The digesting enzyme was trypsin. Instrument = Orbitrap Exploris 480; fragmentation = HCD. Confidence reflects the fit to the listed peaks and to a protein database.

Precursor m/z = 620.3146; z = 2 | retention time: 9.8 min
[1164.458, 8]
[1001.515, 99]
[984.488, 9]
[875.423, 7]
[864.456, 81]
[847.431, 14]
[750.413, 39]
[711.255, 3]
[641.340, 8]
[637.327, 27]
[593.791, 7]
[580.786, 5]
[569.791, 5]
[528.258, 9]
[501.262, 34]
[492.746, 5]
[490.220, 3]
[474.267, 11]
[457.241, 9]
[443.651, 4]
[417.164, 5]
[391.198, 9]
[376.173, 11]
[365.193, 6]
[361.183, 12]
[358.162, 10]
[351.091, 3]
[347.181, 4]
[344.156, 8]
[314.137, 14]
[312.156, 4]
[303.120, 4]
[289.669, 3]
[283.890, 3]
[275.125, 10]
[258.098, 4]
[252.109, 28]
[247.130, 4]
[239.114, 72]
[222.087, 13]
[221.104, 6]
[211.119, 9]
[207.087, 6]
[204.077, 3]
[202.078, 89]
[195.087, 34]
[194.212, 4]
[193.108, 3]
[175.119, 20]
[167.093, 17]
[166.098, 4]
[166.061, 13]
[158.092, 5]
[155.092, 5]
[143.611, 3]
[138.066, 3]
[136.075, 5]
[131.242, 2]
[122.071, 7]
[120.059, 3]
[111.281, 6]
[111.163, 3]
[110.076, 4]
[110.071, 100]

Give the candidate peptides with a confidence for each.
- THHNLYIGER - 0.99

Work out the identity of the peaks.
110.07 = Imm-H, 136.08 = Imm-Y, 158.09 = y1-17, 175.12 = y1, 211.12 = a2, 221.10 = b2-18, 239.11 = b2, 247.13 = internal HH-28, 252.11 = internal HN, 275.13 = internal HH, 344.16 = y3-17, 358.16 = b3-18, 361.18 = y3, 365.19 = internal HNL, 376.17 = b3, 391.20 = internal NLY, 457.24 = y4-17, 474.27 = y4, 490.22 = b4, 492.75 = y8-17^2, 501.26 = y8^2, 528.26 = internal HNLY, 569.79 = y9^2, 637.33 = y5, 750.41 = y6, 847.43 = y7-17, 864.46 = y7, 984.49 = y8-17, 1001.52 = y8

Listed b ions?
b2, b3 and b4.

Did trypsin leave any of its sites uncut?
No, none.

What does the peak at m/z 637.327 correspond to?
The peak at m/z 637.327 comes from y5, that is, the last 5 residues (YIGER), charge 1+.